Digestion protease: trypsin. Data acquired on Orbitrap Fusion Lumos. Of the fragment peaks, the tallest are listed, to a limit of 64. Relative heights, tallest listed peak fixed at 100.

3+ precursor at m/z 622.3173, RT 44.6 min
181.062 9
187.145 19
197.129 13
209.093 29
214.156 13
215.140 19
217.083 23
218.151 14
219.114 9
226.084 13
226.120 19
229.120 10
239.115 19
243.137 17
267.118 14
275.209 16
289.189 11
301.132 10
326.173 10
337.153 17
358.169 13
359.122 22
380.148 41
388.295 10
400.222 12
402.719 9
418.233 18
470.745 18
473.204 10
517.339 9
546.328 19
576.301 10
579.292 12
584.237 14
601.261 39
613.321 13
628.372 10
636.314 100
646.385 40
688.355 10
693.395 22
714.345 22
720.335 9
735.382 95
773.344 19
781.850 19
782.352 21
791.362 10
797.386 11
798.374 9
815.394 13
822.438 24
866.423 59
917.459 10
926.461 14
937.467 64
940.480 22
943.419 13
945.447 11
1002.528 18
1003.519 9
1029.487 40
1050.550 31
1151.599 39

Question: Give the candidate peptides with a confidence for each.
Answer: NKDDQITLDEFKEAAK, probability 99%

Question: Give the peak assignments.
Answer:
y2: 218.151
b2-NH3: 226.120
y3: 289.189
b5^2+: 301.132
internal DDQ: 359.122
y4-H2O: 400.222
y7-H2O^2+: 402.719
y4: 418.233
b4: 473.204
y5: 546.328
y10^2+: 576.301
b5-NH3: 584.237
b5: 601.261
y12-NH3^2+: 688.355
y6: 693.395
b6: 714.345
b7-H2O: 797.386
b7-NH3: 798.374
b7: 815.394
y7: 822.438
y8: 937.467
y9: 1050.550
y10: 1151.599
Probable co-eluting peptide: TDYMVGSYGPR (2+, m/z 623.28): b2 217.083, b3 380.148, y5 579.292, y6 636.314, y7 735.382, y8 866.423, y9 1029.487